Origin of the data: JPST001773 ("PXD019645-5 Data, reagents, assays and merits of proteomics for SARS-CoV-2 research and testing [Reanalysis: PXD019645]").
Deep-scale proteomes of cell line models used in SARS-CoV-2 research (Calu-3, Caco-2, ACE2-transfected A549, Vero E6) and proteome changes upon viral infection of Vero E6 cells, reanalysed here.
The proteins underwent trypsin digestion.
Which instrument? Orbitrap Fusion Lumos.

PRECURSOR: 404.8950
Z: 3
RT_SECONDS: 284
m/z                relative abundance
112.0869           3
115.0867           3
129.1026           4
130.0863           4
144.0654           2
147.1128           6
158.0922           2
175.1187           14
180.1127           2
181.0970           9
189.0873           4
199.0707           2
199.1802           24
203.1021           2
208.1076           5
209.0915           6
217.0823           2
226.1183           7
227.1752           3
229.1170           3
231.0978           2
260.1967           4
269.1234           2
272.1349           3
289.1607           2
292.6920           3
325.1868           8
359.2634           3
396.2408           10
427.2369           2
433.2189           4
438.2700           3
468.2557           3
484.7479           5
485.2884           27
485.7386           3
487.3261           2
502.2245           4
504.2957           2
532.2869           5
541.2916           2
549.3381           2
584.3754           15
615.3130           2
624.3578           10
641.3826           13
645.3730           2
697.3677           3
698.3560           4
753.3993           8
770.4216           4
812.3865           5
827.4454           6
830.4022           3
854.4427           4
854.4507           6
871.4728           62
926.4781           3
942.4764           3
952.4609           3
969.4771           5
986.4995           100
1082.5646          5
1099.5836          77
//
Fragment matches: y1 (175.1187); y2 (289.1607); y5 (641.3826); y6 (770.4216); y7 (871.4728); y8 (986.4995); y9 (1099.5836); b2 (227.1752); y1-NH3 (158.0922); y2-NH3 (272.1349); y4-NH3 (468.2557); y5-NH3 (624.3578); y6-NH3 (753.3993); y7-NH3 (854.4507); y7-H2O++ (427.2369); y8-NH3 (969.4771); y8-H2O++ (484.7479); y9-NH3 (1082.5646); y9-H2O++ (541.2916); a2 (199.1802); internal DT-CO (189.0873); internal DT-H2O (199.0707); internal TE-CO (203.1021); internal DT (217.0823); internal LD (229.1170); internal TE (231.0978); internal DTER (502.2245); imm R-NH3 (112.0869)
Putative peptide: LLDTERPVNR
Match probability: 0.99
Mods: none
Calculated monoisotopic mass: 1211.6622 Da
Mass error: +0.8 ppm
Bonds covered: 7 of 9
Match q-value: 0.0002
Order taken from the database: R6-V8